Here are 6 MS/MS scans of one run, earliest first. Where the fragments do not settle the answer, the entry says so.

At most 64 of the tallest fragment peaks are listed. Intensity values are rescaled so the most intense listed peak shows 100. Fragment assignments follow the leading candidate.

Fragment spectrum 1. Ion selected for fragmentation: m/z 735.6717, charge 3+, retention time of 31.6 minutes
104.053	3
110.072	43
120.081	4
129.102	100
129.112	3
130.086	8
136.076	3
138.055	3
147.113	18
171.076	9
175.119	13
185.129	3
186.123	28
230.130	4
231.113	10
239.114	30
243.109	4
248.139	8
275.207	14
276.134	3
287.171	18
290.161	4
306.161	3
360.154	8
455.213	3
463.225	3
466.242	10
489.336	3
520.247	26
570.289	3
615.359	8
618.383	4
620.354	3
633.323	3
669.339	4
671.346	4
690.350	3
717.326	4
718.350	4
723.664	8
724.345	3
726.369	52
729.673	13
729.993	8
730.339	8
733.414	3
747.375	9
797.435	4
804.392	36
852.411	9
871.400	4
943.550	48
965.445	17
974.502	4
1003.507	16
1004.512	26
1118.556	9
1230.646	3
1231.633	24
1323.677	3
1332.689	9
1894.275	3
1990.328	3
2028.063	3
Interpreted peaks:
| m/z | ion |
|---|---|
| 175.119 | y1 |
| 463.225 | y5 |
| 520.247 | y6 |
| 690.350 | y8 |
| 747.375 | y9 |
| 804.392 | y10 |
| 974.502 | y12 |
| 871.400 | y20²⁺ |
| 965.445 | y22²⁺ |
| 276.134 | b2 |
| 360.154 | b3-NH3 |
| 248.139 | a2 |
| 729.673 | parent-H2O³⁺ |
| 729.993 | parent-NH3³⁺ |
| 104.053 | imm. M |
| 120.081 | imm. F |
| 129.112 | imm. R |
Possible peptides:
1) QFTSSSSMKGSCGIGGGIGGGSSR | 90%

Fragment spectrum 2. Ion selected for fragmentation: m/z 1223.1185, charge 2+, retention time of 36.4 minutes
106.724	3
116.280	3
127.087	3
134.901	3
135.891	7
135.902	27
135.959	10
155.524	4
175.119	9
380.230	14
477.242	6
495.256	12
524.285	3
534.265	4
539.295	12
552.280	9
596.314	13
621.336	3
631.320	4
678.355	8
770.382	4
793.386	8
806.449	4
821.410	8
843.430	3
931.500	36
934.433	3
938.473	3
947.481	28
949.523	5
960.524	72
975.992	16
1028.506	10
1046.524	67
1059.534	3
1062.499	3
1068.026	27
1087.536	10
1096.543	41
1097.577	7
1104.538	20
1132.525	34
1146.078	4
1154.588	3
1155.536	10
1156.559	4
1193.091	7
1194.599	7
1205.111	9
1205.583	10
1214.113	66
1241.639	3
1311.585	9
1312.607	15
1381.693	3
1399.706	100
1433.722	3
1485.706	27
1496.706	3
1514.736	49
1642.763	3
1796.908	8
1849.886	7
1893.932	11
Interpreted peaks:
| m/z | ion |
|---|---|
| 175.119 | y1 |
| 539.295 | y5 |
| 596.314 | y6 |
| 806.449 | y8 |
| 960.524 | y10 |
| 1097.577 | y11 |
| 1241.639 | y13 |
| 1399.706 | y15 |
| 1514.736 | y16 |
| 1796.908 | y19 |
| 1893.932 | y20 |
| 947.481 | y20²⁺ |
| 975.992 | y21²⁺ |
| 1068.026 | y23²⁺ |
| 1096.543 | y24²⁺ |
| 1146.078 | y25²⁺ |
| 1194.599 | y26²⁺ |
| 495.256 | b6 |
| 552.280 | b7 |
| 931.500 | b11 |
| 1046.524 | b12 |
| 1485.706 | b17 |
| 1087.536 | b25²⁺ |
| 1381.693 | y15-H2O |
| 1496.706 | y16-H2O |
| 938.473 | y20-H2O²⁺ |
| 1059.534 | y23-NH3²⁺ |
| 477.242 | b6-H2O |
| 534.265 | b7-H2O |
| 631.320 | b8-H2O |
| 1028.506 | b12-H2O |
| 127.087 | a2 |
| 524.285 | a7 |
| 1214.113 | parent-H2O²⁺ |
| 380.230 | int. PPGK |
Possible peptides:
1) GPVGPSGPPGKDGTSGHPGPIGPP[+15.9949]GPR | 70%

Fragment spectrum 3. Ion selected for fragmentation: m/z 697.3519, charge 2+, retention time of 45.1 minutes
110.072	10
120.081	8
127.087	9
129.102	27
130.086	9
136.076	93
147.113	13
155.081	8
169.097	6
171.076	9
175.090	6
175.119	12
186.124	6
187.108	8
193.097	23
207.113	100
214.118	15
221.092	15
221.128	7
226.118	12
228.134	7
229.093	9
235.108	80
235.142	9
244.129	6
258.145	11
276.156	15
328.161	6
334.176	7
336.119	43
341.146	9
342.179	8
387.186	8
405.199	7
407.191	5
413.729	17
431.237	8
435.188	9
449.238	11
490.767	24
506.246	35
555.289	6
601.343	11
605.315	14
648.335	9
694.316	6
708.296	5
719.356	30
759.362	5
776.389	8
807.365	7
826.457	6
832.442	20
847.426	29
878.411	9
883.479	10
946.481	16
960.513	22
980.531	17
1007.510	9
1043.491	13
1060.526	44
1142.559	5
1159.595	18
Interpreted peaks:
| m/z | ion |
|---|---|
| 147.113 | y1 |
| 276.156 | y2 |
| 405.199 | y3 |
| 506.246 | y4 |
| 605.315 | y5 |
| 719.356 | y6 |
| 832.442 | y7 |
| 946.481 | y8 |
| 1060.526 | y9 |
| 1159.595 | y10 |
| 235.108 | b2 |
| 334.176 | b3 |
| 129.102 | y1-H2O |
| 130.086 | y1-NH3 |
| 258.145 | y2-H2O |
| 387.186 | y3-H2O |
| 1043.491 | y9-NH3 |
| 1142.559 | y10-NH3 |
| 207.113 | a2 |
| 186.124 | int. VN-CO |
| 214.118 | int. VN |
| 228.134 | int. NL |
| 229.093 | int. NN |
| 328.161 | int. VNN |
| 342.179 | int. NNL |
| 136.076 | imm. Y |
Possible peptides:
1) AYVNNLNVTEEK | 99%

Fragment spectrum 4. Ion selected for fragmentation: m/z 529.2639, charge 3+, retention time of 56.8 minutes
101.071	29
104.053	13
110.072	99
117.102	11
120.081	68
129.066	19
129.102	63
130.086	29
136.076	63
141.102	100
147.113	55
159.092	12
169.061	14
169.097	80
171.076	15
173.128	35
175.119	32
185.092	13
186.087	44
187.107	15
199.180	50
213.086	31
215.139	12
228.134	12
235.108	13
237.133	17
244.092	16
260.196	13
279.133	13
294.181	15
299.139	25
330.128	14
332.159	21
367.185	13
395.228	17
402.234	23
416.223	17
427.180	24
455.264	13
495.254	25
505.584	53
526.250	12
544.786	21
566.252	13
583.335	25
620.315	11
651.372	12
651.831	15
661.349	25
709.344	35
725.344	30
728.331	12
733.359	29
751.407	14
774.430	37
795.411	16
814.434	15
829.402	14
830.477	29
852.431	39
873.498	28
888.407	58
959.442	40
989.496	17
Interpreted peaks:
| m/z | ion |
|---|---|
| 147.113 | y1 |
| 260.196 | y2 |
| 583.335 | y4 |
| 795.411 | y6 |
| 852.431 | y7 |
| 989.496 | y8 |
| 495.254 | y8²⁺ |
| 544.786 | y9²⁺ |
| 651.831 | y11²⁺ |
| 709.344 | y12²⁺ |
| 505.584 | y13³⁺ |
| 169.097 | b2 |
| 888.407 | b9 |
| 129.102 | y1-H2O |
| 130.086 | y1-NH3 |
| 141.102 | a2 |
| 330.128 | int. DVD |
| 427.180 | int. PDVD |
| 526.250 | int. PDVDV |
| 110.072 | imm. H |
| 159.092 | imm. W |
Possible peptides:
1) APDVDVHGPDWHLK | 99%

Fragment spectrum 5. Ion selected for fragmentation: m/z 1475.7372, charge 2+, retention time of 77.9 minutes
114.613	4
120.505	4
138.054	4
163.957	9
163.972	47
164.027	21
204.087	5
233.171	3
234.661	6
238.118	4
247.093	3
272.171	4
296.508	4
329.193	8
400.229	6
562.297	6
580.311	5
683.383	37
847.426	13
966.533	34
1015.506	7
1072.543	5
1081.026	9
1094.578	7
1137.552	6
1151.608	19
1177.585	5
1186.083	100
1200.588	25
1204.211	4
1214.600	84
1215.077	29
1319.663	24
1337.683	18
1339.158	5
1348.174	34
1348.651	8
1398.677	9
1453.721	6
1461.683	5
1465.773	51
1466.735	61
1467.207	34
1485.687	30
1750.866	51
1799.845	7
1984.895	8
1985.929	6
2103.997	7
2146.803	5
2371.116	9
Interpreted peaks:
| m/z | ion |
|---|---|
| 272.171 | y2 |
| 329.193 | y3 |
| 400.229 | y4 |
| 683.383 | y7 |
| 966.533 | y10 |
| 1094.578 | y12 |
| 1151.608 | y13 |
| 1337.683 | y15 |
| 1465.773 | y16 |
| 1750.866 | y19 |
| 1081.026 | y24²⁺ |
| 1137.552 | y25²⁺ |
| 1186.083 | y26²⁺ |
| 1214.600 | y27²⁺ |
| 1319.663 | y29²⁺ |
| 1348.174 | y30²⁺ |
| 1398.677 | y31²⁺ |
| 580.311 | b7 |
| 847.426 | b10 |
| 1015.506 | b12 |
| 1072.543 | b13 |
| 1200.588 | b14 |
| 1485.687 | b17 |
| 1799.845 | b20 |
| 1177.585 | y26-NH3²⁺ |
| 1339.158 | y30-H2O²⁺ |
| 238.118 | b3-H2O |
| 562.297 | b7-H2O |
| 1466.735 | parent-H2O²⁺ |
| 1467.207 | parent-NH3²⁺ |
Possible peptides:
1) GPTGPIGPP[+15.9949]GPAGQP[+15.9949]GDKGEGGAP[+15.9949]GLP[+15.9949]GIAGPR | 75%

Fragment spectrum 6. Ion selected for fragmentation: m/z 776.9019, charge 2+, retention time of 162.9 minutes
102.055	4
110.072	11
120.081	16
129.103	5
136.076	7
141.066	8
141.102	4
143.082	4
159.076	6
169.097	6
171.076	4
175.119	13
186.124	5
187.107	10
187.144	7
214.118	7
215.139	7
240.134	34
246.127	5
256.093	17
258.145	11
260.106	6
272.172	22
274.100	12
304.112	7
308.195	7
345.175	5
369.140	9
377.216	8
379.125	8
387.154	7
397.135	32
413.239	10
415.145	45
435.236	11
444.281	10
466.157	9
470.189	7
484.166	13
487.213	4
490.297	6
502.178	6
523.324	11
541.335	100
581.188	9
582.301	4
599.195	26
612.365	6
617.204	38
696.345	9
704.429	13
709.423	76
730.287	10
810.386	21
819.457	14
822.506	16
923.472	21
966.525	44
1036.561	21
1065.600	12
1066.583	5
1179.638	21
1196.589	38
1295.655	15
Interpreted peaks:
| m/z | ion |
|---|---|
| 175.119 | y1 |
| 272.172 | y2 |
| 435.236 | y3 |
| 582.301 | y4 |
| 696.345 | y5 |
| 810.386 | y6 |
| 923.472 | y7 |
| 1036.561 | y8 |
| 1196.589 | y9 |
| 1295.655 | y10 |
| 159.076 | b2 |
| 258.145 | b3 |
| 141.066 | b2-H2O |
| 240.134 | b3-H2O |
| 120.081 | imm. F |
| 136.076 | imm. Y |
Possible peptides:
1) ASVVC[+57.0215]LLNNFYPR | 99%

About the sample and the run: Organism: Homo sapiens. Proteolysis was carried out with trypsin. The measurements used Q Exactive Plus as the mass spectrometer and HCD for fragmentation.